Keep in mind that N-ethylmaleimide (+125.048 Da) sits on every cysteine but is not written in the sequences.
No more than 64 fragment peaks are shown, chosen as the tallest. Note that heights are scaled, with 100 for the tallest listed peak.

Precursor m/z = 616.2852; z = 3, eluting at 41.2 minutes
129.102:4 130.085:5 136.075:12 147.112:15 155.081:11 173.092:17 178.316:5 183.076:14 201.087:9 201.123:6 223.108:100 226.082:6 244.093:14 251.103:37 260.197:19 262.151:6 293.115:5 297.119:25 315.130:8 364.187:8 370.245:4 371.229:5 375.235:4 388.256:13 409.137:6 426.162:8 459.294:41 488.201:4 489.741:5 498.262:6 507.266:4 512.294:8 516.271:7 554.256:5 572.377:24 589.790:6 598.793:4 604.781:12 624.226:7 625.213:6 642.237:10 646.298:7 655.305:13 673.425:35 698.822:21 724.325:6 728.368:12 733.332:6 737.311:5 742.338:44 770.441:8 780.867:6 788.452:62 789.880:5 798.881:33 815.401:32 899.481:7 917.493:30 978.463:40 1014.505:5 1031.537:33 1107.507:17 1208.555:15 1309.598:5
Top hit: SYLSSTTEYSSEHLSR
Estimated probability: 0.99
Modified residues: none; Elemental formula: C78H119N21O31; Matched intensity: 48%; Bonds covered: 12 of 15; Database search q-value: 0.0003; Order not fixed by the main ion series: S1-Y2, S11-E12, S15-R16
Assignments:
- 136.075: imm Y
- 201.123: internal LS
- 223.108: a2
- 251.103: b2
- 262.151: y2
- 293.115: internal EY
- 364.187: b3
- 375.235: y3
- 489.741: y8++
- 512.294: y4
- 554.256: y9++
- 604.781: y10++
- 646.298: y11-H2O++
- 655.305: y11++
- 698.822: y12++
- 728.368: y6
- 733.332: y13-H2O++
- 742.338: y13++
- 789.880: y14-H2O++
- 798.881: y14++
- 815.401: y7
- 978.463: y8
- 1107.507: y9
- 1208.555: y10
- 1309.598: y11
Likely interfering peptide: EANEDTLAQLK [z=2] - y1 147.112, b2 201.087, y2 260.197, b3 315.130, y3 388.256, y4 459.294, y5 572.377, y6 673.425, y7 788.452, y8 917.493, y9 1031.537

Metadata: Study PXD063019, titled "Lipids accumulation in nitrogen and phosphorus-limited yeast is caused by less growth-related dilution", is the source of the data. The study's record names Yarrowia lipolytica and Rhodotorula toruloides. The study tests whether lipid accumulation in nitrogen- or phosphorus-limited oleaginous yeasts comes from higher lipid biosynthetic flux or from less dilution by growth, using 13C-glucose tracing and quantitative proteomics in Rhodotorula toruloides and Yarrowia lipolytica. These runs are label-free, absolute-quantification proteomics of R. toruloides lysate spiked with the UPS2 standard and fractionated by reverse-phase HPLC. Sample conditions: strain: IFO0880; material: cells; method: label-free data-dependent acquisition, Orbitrap Fusion Lumos. Peptides were generated by digestion with trypsin. These are HCD spectra.